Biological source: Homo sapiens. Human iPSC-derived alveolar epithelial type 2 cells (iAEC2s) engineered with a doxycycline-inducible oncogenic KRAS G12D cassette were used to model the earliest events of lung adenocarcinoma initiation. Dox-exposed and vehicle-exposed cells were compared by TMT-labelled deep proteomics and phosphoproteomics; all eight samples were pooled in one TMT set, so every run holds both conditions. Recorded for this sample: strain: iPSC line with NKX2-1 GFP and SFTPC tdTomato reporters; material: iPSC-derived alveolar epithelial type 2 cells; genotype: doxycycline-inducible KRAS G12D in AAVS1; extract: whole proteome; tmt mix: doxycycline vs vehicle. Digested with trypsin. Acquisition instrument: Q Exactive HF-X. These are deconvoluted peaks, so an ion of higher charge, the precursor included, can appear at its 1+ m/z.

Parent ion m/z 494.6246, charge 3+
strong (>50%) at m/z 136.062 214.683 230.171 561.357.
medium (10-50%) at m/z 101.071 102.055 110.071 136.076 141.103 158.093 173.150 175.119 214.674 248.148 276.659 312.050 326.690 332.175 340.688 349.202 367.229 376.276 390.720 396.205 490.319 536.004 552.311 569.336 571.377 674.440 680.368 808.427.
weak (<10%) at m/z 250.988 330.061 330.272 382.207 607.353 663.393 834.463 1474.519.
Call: [TMT6plex]-HQGQQLANK[TMT6plex]
Est. probability: 0.99
Alternative assignments: -
Modified residues: a TMT 6/10/11-plex tag on the N-terminus and a TMT 6/10/11-plex tag on K9; Explained intensity: 51%; Cleavages seen: 8 of 8; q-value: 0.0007; Protein: Rho GTPase-activating protein 5 (ARHGAP5, Q13017); Residues: 716-724
Assignments: y1 376.276; y2 490.319; y3 561.357; y4 674.440; b1 367.229; b2(2+) 248.148; b3 552.311; b3(2+) 276.659; b4 680.368; b4(2+) 340.688; b5 808.427; b4-NH3(2+) 332.175; b5-NH3(2+) 396.205; immonium Q 101.071; immonium H 110.071; intact tag 230.171